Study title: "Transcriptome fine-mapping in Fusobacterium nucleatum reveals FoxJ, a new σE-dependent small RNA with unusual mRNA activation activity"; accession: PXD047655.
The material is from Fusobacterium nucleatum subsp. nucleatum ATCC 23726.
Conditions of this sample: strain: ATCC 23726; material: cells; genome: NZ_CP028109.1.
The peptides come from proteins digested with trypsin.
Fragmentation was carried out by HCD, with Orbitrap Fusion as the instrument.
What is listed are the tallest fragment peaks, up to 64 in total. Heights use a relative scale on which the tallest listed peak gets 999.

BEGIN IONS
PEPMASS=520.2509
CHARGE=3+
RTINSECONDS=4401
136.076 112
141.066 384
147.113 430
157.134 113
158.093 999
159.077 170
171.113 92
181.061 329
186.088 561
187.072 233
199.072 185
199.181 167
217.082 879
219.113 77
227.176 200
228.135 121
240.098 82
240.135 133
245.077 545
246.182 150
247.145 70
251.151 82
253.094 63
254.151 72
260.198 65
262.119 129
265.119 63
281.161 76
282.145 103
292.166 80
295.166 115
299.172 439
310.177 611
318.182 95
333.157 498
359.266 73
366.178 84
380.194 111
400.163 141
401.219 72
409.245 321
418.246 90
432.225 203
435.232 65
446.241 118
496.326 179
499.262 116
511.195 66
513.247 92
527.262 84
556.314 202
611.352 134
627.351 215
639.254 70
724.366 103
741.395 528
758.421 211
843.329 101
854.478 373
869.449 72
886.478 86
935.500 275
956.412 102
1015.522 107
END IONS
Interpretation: DELGEEQFDHIVK
Reliability: about even
Close rivals: DEIGEEQFDHIVK (about even)
These differ only by I and L, which have the same mass.
Interpreted peaks (first sequence): 147.113 -> y1, 246.182 -> y2, 359.266 -> y3, 496.326 -> y4, 611.352 -> y5, 758.421 -> y6, 886.478 -> y7, 1015.522 -> y8, 245.077 -> b2, 741.395 -> y6-NH3, 869.449 -> y7-NH3, 435.232 -> y7-NH3²⁺, 499.262 -> y8-H2O²⁺, 217.082 -> a2, 366.178 -> internal DHI, 400.163 -> internal FDH, 513.247 -> internal FDHI
Further peaks fit a co-eluting peptide: NALNAFVYK, 2+, precursor 520.28. Ions: 186.088 -> b2, 299.172 -> b3, 310.177 -> y2, 409.245 -> y3, 556.314 -> y4, 627.351 -> y5, 854.478 -> y7